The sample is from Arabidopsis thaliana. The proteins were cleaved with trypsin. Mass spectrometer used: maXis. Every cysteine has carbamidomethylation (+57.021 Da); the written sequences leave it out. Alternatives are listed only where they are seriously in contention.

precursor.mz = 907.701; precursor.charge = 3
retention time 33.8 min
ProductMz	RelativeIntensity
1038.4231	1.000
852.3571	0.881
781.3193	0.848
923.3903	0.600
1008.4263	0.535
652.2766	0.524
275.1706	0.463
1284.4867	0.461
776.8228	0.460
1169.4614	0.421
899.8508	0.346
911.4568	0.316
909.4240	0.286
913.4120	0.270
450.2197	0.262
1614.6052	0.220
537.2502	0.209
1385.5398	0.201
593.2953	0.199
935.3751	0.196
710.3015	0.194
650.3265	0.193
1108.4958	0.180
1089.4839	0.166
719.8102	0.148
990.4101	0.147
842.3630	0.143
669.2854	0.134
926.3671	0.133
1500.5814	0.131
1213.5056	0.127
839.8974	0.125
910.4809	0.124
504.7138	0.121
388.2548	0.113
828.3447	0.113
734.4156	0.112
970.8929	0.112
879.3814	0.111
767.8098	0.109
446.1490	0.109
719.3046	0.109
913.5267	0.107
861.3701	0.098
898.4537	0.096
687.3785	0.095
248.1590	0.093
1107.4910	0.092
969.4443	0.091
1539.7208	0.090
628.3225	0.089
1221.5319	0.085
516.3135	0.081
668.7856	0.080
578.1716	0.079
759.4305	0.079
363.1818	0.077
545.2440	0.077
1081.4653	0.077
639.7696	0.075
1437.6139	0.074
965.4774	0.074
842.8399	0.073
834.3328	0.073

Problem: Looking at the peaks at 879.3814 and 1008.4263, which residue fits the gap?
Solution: Gap 129.0449: glutamate (E), residue mass 129.0426.

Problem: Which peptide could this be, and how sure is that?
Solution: EEHPDGLTEVNDTDMDAAEDSSDTK - near certain, 99%

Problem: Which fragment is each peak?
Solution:
- 1038.4231: y(10)
- 852.3571: y(8)
- 781.3193: y(7)
- 923.3903: y(9)
- 1008.4263: b(9)
- 652.2766: y(6)
- 1284.4867: y(12)
- 776.8228: b(14)++
- 1169.4614: y(11)
- 899.8508: b(16)++
- 450.2197: y(4)
- 1614.6052: y(15)
- 537.2502: y(5)
- 1385.5398: y(13)
- 935.3751: b(17)++
- 710.3015: b(13)-H2O++
- 1089.4839: b(10)-H2O
- 719.8102: b(13)++ isotope
- 990.4101: b(9)-H2O
- 926.3671: b(17)-H2O++
- 504.7138: b(9)++
- 970.8929: b(18)++
- 879.3814: b(8)
- 767.8098: b(14)-H2O++
- 446.1490: NDTD internal
- 719.3046: b(13)++
- 861.3701: b(8)-H2O
- 248.1590: y(2)
- 1107.4910: b(10)
- 1221.5319: b(11)
- 668.7856: b(12)++
- 363.1818: y(3)
- 545.2440: b(10)-H2O++
- 1437.6139: b(13)

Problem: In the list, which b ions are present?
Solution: b8, b9, b10, b11, b12, b13, b14, b16, b17 and b18.

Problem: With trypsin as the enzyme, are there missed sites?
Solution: None.

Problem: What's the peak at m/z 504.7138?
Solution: m/z 504.7138 is due to b(9)++, that is, the first 9 residues (EEHPDGLTE), charge 2+.

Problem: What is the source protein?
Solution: SART-1 family protein DOT2 (DOT2, Q9LFE0), residues 586 to 610.